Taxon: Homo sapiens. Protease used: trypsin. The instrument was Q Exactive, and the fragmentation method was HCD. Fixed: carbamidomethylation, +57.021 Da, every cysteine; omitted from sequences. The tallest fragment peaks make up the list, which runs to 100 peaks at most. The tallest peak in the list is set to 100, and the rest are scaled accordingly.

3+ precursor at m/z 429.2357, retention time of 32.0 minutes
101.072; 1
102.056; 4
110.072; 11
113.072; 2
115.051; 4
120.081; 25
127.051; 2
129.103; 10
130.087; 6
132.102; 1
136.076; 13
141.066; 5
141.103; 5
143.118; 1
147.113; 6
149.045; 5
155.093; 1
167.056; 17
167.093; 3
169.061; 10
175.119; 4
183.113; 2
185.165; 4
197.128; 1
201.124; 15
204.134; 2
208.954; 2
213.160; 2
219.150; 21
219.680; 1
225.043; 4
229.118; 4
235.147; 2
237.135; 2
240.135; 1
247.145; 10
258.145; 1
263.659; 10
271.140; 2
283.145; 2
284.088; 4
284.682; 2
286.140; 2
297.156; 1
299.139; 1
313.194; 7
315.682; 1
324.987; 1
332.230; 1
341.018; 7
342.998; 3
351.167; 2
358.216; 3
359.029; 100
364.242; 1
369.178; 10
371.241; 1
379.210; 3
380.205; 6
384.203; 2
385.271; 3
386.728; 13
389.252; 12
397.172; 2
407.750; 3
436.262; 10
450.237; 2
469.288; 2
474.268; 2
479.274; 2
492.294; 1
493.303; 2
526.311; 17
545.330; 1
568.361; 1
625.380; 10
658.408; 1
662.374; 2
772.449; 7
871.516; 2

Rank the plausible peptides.
EGDIVFVHK[GG]K
Confidence in the match: 0.99
Other contenders: n/a

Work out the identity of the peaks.
m/z 147.11: y1
m/z 389.25: y2
m/z 526.31: y3
m/z 263.66: y3++
m/z 625.38: y4
m/z 313.19: y4++
m/z 772.45: y5
m/z 386.73: y5++
m/z 871.52: y6
m/z 436.26: y6++
m/z 129.10: y1-H2O
m/z 130.09: y1-NH3
m/z 371.24: y2-H2O
m/z 169.06: b2-H2O
m/z 284.09: b3-H2O
m/z 397.17: b4-H2O
m/z 102.06: a1
m/z 286.14: internal GDI
m/z 384.20: internal FVH
m/z 479.27: internal VHK[GG]
m/z 110.07: imm. H
m/z 120.08: imm. F

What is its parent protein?
E3 ubiquitin-protein ligase SH3RF1 (SH3RF1, Q7Z6J0), residues 852 to 861; it is shared, with other genes numbering 1.

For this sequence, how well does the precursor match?
A theoretical m/z of 429.2348 puts the error at +2.0 ppm.

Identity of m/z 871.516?
The peak at m/z 871.516 is the ion y6, which here means the last 6 residues (VFVHKK), charge 1+.